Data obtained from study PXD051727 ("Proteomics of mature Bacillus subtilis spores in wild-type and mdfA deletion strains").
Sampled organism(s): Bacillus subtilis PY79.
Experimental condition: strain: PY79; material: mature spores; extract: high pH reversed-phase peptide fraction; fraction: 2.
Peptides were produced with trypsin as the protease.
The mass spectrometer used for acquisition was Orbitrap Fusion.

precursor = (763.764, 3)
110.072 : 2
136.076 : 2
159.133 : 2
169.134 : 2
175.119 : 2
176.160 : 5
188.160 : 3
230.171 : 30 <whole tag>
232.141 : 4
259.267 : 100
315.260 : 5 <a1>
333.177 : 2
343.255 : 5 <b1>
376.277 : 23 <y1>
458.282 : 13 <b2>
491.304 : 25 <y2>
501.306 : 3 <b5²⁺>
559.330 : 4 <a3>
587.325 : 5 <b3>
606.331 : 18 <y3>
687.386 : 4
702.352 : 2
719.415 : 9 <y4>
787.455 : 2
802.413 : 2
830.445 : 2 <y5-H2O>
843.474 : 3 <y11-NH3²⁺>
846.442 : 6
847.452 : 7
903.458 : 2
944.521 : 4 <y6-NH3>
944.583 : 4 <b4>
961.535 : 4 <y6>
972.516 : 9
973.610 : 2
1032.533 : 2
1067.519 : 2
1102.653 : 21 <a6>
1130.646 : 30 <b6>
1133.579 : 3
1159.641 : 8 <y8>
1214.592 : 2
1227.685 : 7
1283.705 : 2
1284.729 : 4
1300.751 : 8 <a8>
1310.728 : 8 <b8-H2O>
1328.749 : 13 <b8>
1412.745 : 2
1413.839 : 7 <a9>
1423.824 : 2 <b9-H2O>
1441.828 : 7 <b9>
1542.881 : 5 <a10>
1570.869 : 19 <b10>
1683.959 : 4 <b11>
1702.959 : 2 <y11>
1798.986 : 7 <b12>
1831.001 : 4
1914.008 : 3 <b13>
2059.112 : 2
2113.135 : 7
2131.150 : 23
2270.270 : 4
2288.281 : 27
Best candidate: (tmt)-LDEK(tmt)GEPTLELN(deam)DK(tmt)
Certainty: high
Chemical formula: C92[13C]12H172N19[15N]3O34; Monoisotopic mass: 2288.2720 Da; Intensity explained: 54%; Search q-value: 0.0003; Protein: Glutamine synthetase (glnA, P12425)